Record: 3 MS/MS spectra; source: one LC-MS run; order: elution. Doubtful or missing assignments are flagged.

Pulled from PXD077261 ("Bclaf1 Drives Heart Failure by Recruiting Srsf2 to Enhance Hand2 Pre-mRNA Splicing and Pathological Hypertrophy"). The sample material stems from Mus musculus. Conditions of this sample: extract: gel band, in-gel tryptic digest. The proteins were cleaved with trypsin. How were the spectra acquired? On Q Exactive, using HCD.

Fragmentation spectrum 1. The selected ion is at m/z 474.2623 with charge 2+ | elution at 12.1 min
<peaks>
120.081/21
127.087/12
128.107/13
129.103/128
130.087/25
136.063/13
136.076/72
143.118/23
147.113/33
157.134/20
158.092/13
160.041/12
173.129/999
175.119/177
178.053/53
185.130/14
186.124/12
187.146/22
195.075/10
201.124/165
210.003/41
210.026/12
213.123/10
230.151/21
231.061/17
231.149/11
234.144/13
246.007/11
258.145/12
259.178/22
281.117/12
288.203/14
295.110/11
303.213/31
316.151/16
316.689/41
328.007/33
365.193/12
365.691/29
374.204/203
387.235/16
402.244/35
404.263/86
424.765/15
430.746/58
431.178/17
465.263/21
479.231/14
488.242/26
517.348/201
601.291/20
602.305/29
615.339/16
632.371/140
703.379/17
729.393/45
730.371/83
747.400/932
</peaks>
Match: SLN(+0.98)DITKR
P(correct): 99%
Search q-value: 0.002; Precursor neutral mass: 946.510 Da; Residues whose order the peaks leave open: none
Peak assignments:
<peaks>
120.081/21 "unknown"
127.087/12 "unknown"
128.107/13 "unknown"
129.103/128 "unknown"
130.087/25 "unknown"
136.063/13 "unknown"
136.076/72 "unknown"
143.118/23 "unknown"
147.113/33 "unknown"
157.134/20 "unknown"
158.092/13 "y1-NH3"
160.041/12 "unknown"
173.129/999 "a2"
175.119/177 "y1"
178.053/53 "unknown"
185.130/14 "unknown"
186.124/12 "unknown"
187.146/22 "unknown"
195.075/10 "unknown"
201.124/165 "b2"
210.003/41 "unknown"
210.026/12 "unknown"
213.123/10 "unknown"
230.151/21 "internal TK"
231.061/17 "internal N(+0.98)D"
231.149/11 "unknown"
234.144/13 "unknown"
246.007/11 "unknown"
258.145/12 "unknown"
259.178/22 "y4^2"
281.117/12 "unknown"
288.203/14 "unknown"
295.110/11 "unknown"
303.213/31 "y2"
316.151/16 "b3"
316.689/41 "y5^2"
328.007/33 "unknown"
365.193/12 "unknown"
365.691/29 "y6-NH3^2"
374.204/203 "y6^2"
387.235/16 "y3-NH3"
402.244/35 "unknown"
404.263/86 "y3"
424.765/15 "unknown"
430.746/58 "y7^2"
431.178/17 "b4"
465.263/21 "unknown"
479.231/14 "unknown"
488.242/26 "unknown"
517.348/201 "y4"
601.291/20 "unknown"
602.305/29 "unknown"
615.339/16 "unknown"
632.371/140 "y5"
703.379/17 "unknown"
729.393/45 "y6-H2O"
730.371/83 "y6-NH3"
747.400/932 "y6"
</peaks>

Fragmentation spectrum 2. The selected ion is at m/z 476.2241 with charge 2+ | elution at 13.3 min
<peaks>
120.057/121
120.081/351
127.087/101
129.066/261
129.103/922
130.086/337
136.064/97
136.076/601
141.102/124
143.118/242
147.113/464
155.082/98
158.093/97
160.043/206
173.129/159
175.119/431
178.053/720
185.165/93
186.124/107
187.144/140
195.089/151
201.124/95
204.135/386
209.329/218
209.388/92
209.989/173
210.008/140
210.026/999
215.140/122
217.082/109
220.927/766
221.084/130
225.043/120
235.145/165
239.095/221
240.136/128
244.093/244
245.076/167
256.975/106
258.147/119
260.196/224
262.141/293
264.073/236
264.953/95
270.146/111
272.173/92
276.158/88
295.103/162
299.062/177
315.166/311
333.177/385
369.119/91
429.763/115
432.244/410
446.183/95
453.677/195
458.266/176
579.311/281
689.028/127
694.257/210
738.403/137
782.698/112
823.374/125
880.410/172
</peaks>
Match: AGDEFVE(+57.02)K
P(correct): 75%
Precursor neutral mass: 950.434 Da
Peak assignments:
<peaks>
120.057/121 "unknown"
120.081/351 "imm. F"
127.087/101 "unknown"
129.066/261 "b2"
129.103/922 "y1-H2O"
130.086/337 "y1-NH3"
136.064/97 "unknown"
136.076/601 "unknown"
141.102/124 "unknown"
143.118/242 "unknown"
147.113/464 "y1"
155.082/98 "unknown"
158.093/97 "unknown"
160.043/206 "unknown"
173.129/159 "unknown"
175.119/431 "unknown"
178.053/720 "unknown"
185.165/93 "unknown"
186.124/107 "unknown"
187.144/140 "unknown"
195.089/151 "unknown"
201.124/95 "unknown"
204.135/386 "unknown"
209.329/218 "unknown"
209.388/92 "unknown"
209.989/173 "unknown"
210.008/140 "unknown"
210.026/999 "unknown"
215.140/122 "unknown"
217.082/109 "unknown"
220.927/766 "unknown"
221.084/130 "unknown"
225.043/120 "unknown"
235.145/165 "unknown"
239.095/221 "unknown"
240.136/128 "unknown"
244.093/244 "b3"
245.076/167 "unknown"
256.975/106 "unknown"
258.147/119 "unknown"
260.196/224 "unknown"
262.141/293 "unknown"
264.073/236 "unknown"
264.953/95 "unknown"
270.146/111 "unknown"
272.173/92 "unknown"
276.158/88 "unknown"
295.103/162 "unknown"
299.062/177 "unknown"
315.166/311 "y2-H2O"
333.177/385 "y2"
369.119/91 "unknown"
429.763/115 "unknown"
432.244/410 "y3"
446.183/95 "unknown"
453.677/195 "unknown"
458.266/176 "unknown"
579.311/281 "y4"
689.028/127 "unknown"
694.257/210 "unknown"
738.403/137 "unknown"
782.698/112 "unknown"
823.374/125 "y6"
880.410/172 "y7"
</peaks>

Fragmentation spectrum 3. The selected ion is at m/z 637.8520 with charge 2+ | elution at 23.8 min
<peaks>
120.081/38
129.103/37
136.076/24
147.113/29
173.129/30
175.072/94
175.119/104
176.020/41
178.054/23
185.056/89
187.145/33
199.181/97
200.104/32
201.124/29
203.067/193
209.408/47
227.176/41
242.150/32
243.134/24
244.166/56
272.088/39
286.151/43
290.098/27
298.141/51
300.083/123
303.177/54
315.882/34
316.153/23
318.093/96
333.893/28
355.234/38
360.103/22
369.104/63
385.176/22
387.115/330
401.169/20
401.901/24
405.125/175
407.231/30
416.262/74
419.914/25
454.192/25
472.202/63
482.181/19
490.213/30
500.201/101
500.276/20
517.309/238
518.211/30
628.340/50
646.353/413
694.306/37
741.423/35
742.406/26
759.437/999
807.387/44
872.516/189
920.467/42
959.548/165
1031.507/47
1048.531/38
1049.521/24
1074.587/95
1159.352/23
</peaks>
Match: IIQLLDD(+57.02)YPK
P(correct): 20%
Close rivals: IIQLLD(+57.02)DYPK (prob. 20%)
The site of the modification is ambiguous.
Precursor neutral mass: 1273.689 Da
Peak assignments (best match):
<peaks>
120.081/38 "unknown"
129.103/37 "y1-H2O"
136.076/24 "imm. Y"
147.113/29 "y1"
173.129/30 "unknown"
175.072/94 "unknown"
175.119/104 "unknown"
176.020/41 "unknown"
178.054/23 "unknown"
185.056/89 "unknown"
187.145/33 "unknown"
199.181/97 "a2"
200.104/32 "unknown"
201.124/29 "unknown"
203.067/193 "unknown"
209.408/47 "unknown"
227.176/41 "b2"
242.150/32 "unknown"
243.134/24 "unknown"
244.166/56 "y2"
272.088/39 "unknown"
286.151/43 "unknown"
290.098/27 "unknown"
298.141/51 "unknown"
300.083/123 "unknown"
303.177/54 "unknown"
315.882/34 "unknown"
316.153/23 "unknown"
318.093/96 "unknown"
333.893/28 "unknown"
355.234/38 "b3"
360.103/22 "unknown"
369.104/63 "unknown"
385.176/22 "unknown"
387.115/330 "unknown"
401.169/20 "unknown"
401.901/24 "unknown"
405.125/175 "unknown"
407.231/30 "y3"
416.262/74 "unknown"
419.914/25 "unknown"
454.192/25 "unknown"
472.202/63 "unknown"
482.181/19 "unknown"
490.213/30 "unknown"
500.201/101 "unknown"
500.276/20 "unknown"
517.309/238 "unknown"
518.211/30 "unknown"
628.340/50 "unknown"
646.353/413 "unknown"
694.306/37 "y5"
741.423/35 "unknown"
742.406/26 "unknown"
759.437/999 "unknown"
807.387/44 "y6"
872.516/189 "unknown"
920.467/42 "y7"
959.548/165 "unknown"
1031.507/47 "y8-NH3"
1048.531/38 "y8"
1049.521/24 "unknown"
1074.587/95 "unknown"
1159.352/23 "unknown"
</peaks>